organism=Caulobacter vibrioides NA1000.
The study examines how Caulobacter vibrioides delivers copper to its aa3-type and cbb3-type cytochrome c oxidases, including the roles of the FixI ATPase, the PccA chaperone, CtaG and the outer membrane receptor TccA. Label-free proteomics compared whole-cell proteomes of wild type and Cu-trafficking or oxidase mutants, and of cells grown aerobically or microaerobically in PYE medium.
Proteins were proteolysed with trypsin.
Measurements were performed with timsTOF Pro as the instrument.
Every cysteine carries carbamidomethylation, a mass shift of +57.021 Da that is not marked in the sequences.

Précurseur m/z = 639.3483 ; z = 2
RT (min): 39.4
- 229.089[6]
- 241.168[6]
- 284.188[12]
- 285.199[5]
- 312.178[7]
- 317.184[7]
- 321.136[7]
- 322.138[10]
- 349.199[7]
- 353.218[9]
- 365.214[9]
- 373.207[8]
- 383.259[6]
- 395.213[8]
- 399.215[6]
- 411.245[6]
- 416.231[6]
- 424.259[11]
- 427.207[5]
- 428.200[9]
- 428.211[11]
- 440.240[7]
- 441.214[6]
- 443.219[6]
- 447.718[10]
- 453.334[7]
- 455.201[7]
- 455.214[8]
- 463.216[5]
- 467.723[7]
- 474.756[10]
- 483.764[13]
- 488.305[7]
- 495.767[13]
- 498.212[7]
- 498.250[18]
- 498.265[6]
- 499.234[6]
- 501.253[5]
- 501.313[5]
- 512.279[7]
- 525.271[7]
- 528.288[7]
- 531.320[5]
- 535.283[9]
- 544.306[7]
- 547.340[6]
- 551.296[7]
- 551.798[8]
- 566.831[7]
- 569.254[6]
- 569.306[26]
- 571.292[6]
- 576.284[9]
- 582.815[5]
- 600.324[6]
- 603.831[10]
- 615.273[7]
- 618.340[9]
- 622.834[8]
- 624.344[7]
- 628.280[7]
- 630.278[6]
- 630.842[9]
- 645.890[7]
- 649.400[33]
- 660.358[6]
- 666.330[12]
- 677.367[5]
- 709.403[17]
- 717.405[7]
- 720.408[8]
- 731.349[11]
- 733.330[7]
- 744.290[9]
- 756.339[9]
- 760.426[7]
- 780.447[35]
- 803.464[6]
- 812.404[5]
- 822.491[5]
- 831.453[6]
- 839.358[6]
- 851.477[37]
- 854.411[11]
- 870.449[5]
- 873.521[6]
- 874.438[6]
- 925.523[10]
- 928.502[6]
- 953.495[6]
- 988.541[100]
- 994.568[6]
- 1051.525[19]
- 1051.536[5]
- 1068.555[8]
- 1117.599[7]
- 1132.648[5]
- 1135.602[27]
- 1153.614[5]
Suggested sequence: AAFHAMTLFLR (0.90)
Molecular formula: C60H92N16O13S
Monoisotopic mass: 1276.6750 Da
Error: +5.5 ppm
Intensity explained: 30%
Cleavages seen: 6 of 10
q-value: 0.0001
Protein's organism: Caulobacter vibrioides
Order not fixed by the main ion series: T7-R11
What each peak is:
649.400  y5
780.447  y6 +M
851.477  y7 +A
988.541  y8 +H
1135.602  y9 +F
603.831  y10^2 +A
427.207  b4
498.250  b5 +A
531.320  y4-NH3
1117.599  y9-H2O
399.215  a4
630.842  parent-NH3^2